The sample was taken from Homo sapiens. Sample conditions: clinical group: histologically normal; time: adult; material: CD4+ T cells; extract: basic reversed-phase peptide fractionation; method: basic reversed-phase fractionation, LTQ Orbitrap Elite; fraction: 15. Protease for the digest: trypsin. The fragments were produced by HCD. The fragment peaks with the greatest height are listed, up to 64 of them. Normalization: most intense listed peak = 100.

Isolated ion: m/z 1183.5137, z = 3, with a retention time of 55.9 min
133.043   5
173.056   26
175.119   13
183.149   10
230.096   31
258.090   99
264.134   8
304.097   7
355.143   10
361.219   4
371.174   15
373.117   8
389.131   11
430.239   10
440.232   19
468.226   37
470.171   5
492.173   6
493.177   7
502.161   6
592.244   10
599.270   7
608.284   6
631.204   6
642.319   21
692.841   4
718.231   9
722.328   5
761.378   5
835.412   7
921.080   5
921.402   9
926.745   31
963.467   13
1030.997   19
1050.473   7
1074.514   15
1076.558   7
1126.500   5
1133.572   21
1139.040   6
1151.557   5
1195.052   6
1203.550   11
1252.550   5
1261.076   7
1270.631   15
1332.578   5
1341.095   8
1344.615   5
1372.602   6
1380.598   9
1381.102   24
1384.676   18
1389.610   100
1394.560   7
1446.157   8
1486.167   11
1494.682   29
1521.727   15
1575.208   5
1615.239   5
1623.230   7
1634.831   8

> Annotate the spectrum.
175.12 y(1) +R; 361.22 y(3) +SV; 608.28 y(5) +SC[+57.0215]; 722.33 y(6) +N; 835.41 y(7) +I; 963.47 y(8) +Q; 1076.56 y(9) +I; 1133.57 y(10) +G; 1270.63 y(11) +H; 1384.68 y(12) +N; 692.84 y(12)²⁺; 1521.73 y(13) +H; 761.38 y(13)²⁺; 1634.83 y(14) +L; 1031.00 y(18)²⁺; 1074.51 y(19)²⁺ +S; 1139.04 y(20)²⁺ +E; 1203.55 y(21)²⁺ +E; 1261.08 y(22)²⁺ +D; 1341.10 y(23)²⁺ +C[+57.0215]; 1389.61 y(24)²⁺ +P; 1446.16 y(25)²⁺ +L; 1494.68 y(26)²⁺ +P; 1623.23 y(28)²⁺ +PC[+57.0215]; 173.06 b(1) +[+43.0058]-E; 304.10 b(2) +M; 1195.05 y(21)-NH3²⁺; 1252.55 y(22)-NH3²⁺; 1332.58 y(23)-NH3²⁺; 1380.60 y(24)-H2O²⁺; 1381.10 y(24)-NH3²⁺; 1486.17 y(26)-NH3²⁺; 230.10 PC[+57.0215]-CO internal; 258.09 PC[+57.0215] internal; 355.14 PC[+57.0215]P internal; 371.17 C[+57.0215]PL internal; 373.12 PC[+57.0215]D internal; 389.13 MPC[+57.0215] internal; 468.23 PC[+57.0215]PL internal; 502.16 PC[+57.0215]DE internal; 631.20 PC[+57.0215]DEE internal; 718.23 PC[+57.0215]DEES internal; 133.04 imm. C(cam)

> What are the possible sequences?
[+43.0058]-EMPC[+57.0215]PLPC[+57.0215]DEESPEAELHNHGIQINSC[+57.0215]SVR
Probability: 99%